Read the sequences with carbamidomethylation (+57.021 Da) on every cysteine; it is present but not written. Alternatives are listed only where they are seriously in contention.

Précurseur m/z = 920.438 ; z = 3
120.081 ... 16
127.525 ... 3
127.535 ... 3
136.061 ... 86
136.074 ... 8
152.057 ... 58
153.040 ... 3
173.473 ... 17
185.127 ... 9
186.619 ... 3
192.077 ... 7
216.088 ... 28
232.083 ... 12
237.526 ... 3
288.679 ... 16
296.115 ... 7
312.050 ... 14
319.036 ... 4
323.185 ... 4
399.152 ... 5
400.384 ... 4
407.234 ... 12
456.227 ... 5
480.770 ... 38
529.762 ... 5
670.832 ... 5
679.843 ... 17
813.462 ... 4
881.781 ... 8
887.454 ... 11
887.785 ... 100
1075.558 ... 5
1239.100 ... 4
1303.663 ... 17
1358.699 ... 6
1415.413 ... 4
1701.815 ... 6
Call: no confident match

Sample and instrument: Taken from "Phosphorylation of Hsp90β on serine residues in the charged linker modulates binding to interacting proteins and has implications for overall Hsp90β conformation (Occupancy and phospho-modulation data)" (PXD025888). The specimen is from Homo sapiens. Note that the instrument was Orbitrap Fusion.